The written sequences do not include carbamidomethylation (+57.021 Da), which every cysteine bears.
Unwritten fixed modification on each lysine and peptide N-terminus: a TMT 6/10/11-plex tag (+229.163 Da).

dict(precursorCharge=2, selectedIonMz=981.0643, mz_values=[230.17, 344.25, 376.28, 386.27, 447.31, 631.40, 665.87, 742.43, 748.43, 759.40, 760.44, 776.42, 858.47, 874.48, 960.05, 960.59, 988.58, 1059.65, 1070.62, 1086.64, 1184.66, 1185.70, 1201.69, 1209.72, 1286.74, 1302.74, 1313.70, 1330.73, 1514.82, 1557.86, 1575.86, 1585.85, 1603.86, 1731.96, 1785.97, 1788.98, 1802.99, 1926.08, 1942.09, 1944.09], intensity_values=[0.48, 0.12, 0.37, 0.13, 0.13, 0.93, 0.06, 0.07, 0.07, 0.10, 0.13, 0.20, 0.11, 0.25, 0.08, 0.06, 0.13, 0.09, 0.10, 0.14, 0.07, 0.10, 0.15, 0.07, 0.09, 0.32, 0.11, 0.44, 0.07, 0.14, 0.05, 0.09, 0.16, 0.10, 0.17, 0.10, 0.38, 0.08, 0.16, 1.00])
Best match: RFNEVLVNEPSAK [99%]
PTMs: only the fixed ones | Calculated monoisotopic mass: 1960.1148 Da | Matched intensity: 66% | Bond coverage: 9 of 12 | Protein match: ATP-dependent Clp protease ATP-binding subunit ClpL (clpL, Q99R88) | Location: 254-266 | Protein's organism: Staphylococcus aureus | Precursor neutral mass: 1960.114 Da
Fragment assignments: 376.28 -> y(1)+ | 447.31 -> y(2)+ | 631.40 -> y(4)+ | 760.44 -> y(5)+ | 874.48 -> y(6)+ | 1086.64 -> y(8)+ | 1185.70 -> y(9)+ | 1575.86 -> y(12)+ | 386.27 -> b(1)+ | 776.42 -> b(4)+ | 988.58 -> b(6)+ | 1201.69 -> b(8)+ | 1330.73 -> b(9)+ | 665.87 -> b(9)++ | 1514.82 -> b(11)+ | 1585.85 -> b(12)+ | 742.43 -> y(5)-H2O+ | 1557.86 -> y(12)-H2O+ | 759.40 -> b(4)-NH3+ | 858.47 -> b(5)-NH3+ | 1070.62 -> b(7)-NH3+ | 1184.66 -> b(8)-NH3+ | 1313.70 -> b(9)-NH3+ | 748.43 -> a(4)+ | 960.59 -> a(6)+ | 1302.74 -> a(9)+ | 230.17 -> whole tag

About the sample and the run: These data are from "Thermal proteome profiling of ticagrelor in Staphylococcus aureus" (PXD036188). The specimen is from Staphylococcus aureus. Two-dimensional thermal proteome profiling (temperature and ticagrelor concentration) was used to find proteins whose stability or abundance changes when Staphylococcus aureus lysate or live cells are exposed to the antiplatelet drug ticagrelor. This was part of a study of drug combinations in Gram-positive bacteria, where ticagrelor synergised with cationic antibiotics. The digesting enzyme was trypsin. MS used: Q Exactive.